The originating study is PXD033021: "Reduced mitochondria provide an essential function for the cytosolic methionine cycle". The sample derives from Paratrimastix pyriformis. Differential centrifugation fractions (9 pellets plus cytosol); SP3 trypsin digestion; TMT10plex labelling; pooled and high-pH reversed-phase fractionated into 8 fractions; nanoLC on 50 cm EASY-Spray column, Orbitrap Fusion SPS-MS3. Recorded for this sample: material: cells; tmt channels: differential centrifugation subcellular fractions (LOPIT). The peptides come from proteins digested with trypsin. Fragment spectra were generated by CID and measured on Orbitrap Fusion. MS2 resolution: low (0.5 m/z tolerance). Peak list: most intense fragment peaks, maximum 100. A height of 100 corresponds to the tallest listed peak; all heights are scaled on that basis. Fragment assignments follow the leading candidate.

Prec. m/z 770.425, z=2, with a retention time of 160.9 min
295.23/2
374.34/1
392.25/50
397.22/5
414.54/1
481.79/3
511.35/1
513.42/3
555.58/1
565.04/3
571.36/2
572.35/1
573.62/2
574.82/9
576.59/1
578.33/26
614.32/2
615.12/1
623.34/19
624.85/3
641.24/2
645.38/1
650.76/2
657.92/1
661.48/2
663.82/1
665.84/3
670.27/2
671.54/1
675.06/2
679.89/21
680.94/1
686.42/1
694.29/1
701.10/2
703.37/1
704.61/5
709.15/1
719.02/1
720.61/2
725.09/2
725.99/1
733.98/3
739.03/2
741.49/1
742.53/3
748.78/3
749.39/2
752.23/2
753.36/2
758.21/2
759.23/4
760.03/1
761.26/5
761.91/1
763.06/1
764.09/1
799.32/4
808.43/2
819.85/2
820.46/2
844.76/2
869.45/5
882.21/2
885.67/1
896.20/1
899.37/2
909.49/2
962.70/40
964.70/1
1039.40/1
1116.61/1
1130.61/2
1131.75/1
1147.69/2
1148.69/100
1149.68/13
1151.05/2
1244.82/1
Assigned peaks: 392.25 is y3+ +PLY | 578.33 is y4+ +W | 899.37 is y7+ +TGY | 513.42 is b3+ +(tmt)-LAV | 742.53 is b5+ +QT | 962.70 is b7+ +GY | 1148.69 is b8+ +W | 623.34 is b4-H2O+ | 1149.68 is b8+ iso1
Interpretation: (tmt)-LAVQTGYWPLY 0.99
PTMs: a TMT 6/10/11-plex tag on the N-terminus; Elemental formula: C73[13C]4H111N14[15N]O18; Matched intensity: 61%; Backbone bonds with an ion: 5 of 10; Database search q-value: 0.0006; Protein: Pyruvate:ferredoxin oxidoreductase (PAPYR_13313, A0ABQ8U3Y7); Residues: 63-73; Organism: Paratrimastix pyriformis; Specificity: one end was not made by the enzyme